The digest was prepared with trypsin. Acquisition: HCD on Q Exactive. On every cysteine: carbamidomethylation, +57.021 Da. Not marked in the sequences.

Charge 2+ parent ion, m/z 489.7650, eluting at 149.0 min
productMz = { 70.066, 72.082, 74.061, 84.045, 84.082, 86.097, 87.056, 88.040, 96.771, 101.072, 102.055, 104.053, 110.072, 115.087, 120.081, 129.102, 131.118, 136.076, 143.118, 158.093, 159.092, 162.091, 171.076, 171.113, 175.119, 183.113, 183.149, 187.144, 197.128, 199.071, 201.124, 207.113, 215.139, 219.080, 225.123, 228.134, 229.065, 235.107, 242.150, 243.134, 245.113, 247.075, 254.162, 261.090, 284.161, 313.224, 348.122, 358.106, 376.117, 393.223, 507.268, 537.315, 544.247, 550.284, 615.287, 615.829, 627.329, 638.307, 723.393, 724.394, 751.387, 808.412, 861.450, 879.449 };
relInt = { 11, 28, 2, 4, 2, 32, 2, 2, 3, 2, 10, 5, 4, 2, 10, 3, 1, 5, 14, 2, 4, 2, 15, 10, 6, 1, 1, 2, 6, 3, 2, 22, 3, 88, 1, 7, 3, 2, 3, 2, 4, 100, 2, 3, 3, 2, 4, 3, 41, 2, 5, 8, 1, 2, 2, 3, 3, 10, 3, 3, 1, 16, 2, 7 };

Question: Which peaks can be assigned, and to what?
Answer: Imm-V at 72.082, Imm-L/I at 86.097, Imm-N at 87.056, Imm-M at 104.053, Imm-F at 120.081, a2 at 143.118, y1-NH3 at 158.093, b2 at 171.113, y1 at 175.119, b3 at 228.134, AGL internal at 242.150, y3 at 393.223, y4 at 507.268, y5 at 638.307, y6 at 751.387, y7 at 808.412, y8 at 879.449

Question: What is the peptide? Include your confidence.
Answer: VAGLMNAFR - 99%

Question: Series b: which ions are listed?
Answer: b2 and b3.

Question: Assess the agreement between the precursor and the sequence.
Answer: Since the calculated m/z is 489.7631, the error works out to +3.9 ppm.

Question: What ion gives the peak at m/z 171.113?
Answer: m/z 171.113: b2, the first 2 residues (VA), charge 1+.

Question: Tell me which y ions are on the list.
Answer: y1, y3, y4, y5, y6, y7 and y8.